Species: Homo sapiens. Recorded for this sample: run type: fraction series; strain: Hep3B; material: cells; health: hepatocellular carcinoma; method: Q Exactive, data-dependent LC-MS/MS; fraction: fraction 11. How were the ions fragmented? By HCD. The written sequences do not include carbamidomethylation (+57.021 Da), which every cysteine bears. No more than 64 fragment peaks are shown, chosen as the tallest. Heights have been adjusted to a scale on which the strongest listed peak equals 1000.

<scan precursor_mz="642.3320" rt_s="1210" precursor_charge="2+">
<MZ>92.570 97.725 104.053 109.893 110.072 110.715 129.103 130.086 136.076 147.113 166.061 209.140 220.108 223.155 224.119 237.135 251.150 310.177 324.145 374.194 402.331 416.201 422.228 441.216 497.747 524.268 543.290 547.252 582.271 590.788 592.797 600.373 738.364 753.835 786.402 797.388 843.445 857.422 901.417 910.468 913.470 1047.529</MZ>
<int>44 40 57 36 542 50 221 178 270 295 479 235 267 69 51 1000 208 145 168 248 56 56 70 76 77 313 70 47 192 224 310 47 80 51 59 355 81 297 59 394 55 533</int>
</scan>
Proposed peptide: VHHILQDMYK, secure
PTMs: none
Intensity explained: 69%
Species: Homo sapiens
Measured neutral mass: 1282.649 Da
Stretches of unproven order: L5-D7
Fragment ions: imm. M (104.053), imm. H (110.072), y1-H2O (129.103), y1-NH3 (130.086), imm. Y (136.076), y1 (147.113), a2 (209.140), HI-CO internal (223.155), b2 (237.135), HI internal (251.150), y2 (310.177), b3 (374.194), b7++ (422.228), y3 (441.216), y8++ (524.268), y9++ (592.797), y6 (797.388), b7 (843.445), y7 (910.468), y8 (1047.529)